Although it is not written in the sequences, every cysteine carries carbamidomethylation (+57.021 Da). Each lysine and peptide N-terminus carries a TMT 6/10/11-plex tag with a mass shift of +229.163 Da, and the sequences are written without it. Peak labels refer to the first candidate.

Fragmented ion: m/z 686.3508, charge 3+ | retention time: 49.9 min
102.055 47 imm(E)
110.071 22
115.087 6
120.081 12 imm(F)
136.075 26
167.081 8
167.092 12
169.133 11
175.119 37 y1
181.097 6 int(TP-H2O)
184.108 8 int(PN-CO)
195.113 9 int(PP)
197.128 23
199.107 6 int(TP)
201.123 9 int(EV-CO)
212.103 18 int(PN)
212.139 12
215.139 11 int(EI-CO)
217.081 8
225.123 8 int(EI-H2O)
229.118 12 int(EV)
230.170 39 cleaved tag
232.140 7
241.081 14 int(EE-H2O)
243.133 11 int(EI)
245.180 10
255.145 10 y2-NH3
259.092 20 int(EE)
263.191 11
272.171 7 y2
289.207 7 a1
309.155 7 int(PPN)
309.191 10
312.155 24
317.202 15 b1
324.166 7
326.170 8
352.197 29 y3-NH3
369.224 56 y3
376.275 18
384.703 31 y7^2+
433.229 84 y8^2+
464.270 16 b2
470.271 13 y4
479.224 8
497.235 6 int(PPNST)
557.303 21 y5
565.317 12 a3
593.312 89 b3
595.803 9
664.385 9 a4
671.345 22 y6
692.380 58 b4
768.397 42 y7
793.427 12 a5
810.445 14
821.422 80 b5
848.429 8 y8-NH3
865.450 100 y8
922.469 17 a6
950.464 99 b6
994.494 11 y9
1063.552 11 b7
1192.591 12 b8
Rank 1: SFEVEEIEPPNSTPPR (secure)
Modified residues: only the fixed ones | Molecular formula: C88[13C]4H142N21[15N]O31 | Calculated monoisotopic mass: 2056.0316 Da | Error: -0.5 ppm | Share of listed intensity explained: 82% | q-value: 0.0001 | Precursor neutral mass: 2056.031 Da | Order not fixed by the main ion series: none

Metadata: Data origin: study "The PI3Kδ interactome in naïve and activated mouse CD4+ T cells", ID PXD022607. The sample was prepared from Mus musculus. Sample conditions: material: CD4+ T cell blasts; extract: streptavidin affinity purification; mixed: p110δ-AviTag vs control pull-down, unstimulated vs TCR-stimulated. The sample was digested using trypsin. Acquisition: HCD on Q Exactive Plus.